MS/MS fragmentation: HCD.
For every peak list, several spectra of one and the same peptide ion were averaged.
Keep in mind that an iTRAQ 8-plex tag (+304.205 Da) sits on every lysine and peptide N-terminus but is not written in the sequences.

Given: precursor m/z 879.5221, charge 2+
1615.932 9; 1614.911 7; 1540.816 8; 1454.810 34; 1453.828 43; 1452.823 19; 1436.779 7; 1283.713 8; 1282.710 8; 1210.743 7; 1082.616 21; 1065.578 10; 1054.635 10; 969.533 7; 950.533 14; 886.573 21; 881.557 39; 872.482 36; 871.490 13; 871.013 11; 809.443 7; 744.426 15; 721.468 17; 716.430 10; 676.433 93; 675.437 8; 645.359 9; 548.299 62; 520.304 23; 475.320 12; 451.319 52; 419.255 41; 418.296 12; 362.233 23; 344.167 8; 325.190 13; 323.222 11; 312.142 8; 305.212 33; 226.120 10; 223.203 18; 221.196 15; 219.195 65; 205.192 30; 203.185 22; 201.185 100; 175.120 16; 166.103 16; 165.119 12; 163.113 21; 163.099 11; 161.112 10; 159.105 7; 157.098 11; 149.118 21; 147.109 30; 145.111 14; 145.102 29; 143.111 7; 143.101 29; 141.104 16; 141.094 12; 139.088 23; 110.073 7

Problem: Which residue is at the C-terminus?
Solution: That is lysine (K).

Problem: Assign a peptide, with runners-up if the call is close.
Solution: NEPVQPIPQK 99%

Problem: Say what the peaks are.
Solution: 676.433 y3 | 548.299 b2 | 451.319 y1 | 419.255 b1 | 872.482 b5 | 305.212 whole tag | 520.304 a2 | 886.573 y5 | 1082.616 b7 | 744.426 b4 | 325.190 internal PVQ | 871.013 parent-NH3++ | 716.430 a4 | 1065.578 b7-NH3 | 1054.635 a7 | 645.359 b3 | 1210.743 y8 | 969.533 b6